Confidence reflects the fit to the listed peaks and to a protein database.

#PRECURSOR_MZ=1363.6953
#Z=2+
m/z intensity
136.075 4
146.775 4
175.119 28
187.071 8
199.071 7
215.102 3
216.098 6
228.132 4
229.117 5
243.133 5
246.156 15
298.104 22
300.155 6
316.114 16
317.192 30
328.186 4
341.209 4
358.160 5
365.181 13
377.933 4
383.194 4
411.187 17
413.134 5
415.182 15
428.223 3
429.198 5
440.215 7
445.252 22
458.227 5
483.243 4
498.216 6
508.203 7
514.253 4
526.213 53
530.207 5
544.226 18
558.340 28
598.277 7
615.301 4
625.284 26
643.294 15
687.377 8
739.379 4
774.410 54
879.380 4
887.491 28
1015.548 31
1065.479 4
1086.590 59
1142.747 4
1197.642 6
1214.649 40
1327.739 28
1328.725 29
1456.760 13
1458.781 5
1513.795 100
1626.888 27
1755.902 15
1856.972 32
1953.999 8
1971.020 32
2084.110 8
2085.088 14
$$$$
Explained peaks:
  175.119 y1 +R
  246.156 y2 +A
  317.192 y3 +A
  445.252 y4 +Q
  558.340 y5 +L
  687.377 y6 +E
  774.410 y7 +S
  887.491 y8 +L
  1015.548 y9 +Q
  1086.590 y10 +A
  1214.649 y11 +Q
  1327.739 y12 +L
  1456.760 y13 +E
  1513.795 y14 +G
  1626.888 y15 +L
  1856.972 y17 +TE
  1971.020 y18 +N
  2084.110 y19 +L
  187.071 b2 +EG
  316.114 b3 +E
  429.198 b4 +L
  544.226 b5 +D
  643.294 b6 +V
  428.223 y4-NH3
  1953.999 y18-NH3
  298.104 b3-H2O
  411.187 b4-H2O
  526.213 b5-H2O
  625.284 b6-H2O
  615.301 a6
  215.102 int(DV)
  216.098 int(NT)
  228.132 int(LN)
  229.117 int(LD)
  243.133 int(EL)
  300.155 int(GEL)
  328.186 int(LDV)
  358.160 int(ELD)
  415.182 int(GELD)
  458.227 int(LNTE)
Peptide candidates:
  EGELDVLNTELGELQAQLSELQAAR: 99%
Mods: none | Precursor mass error: -0.4 ppm | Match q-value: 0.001 | Precursor neutral mass: 2725.376 Da | Order not shown by the fragments: E1-G2, T9-E10

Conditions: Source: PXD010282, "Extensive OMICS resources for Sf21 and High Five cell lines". The study's record names Spodoptera frugiperda and Trichoplusia ni. Digestion protease: trypsin. The peak lists were processed by MaxQuant, which moves fragments of known charge to their 1+ m/z.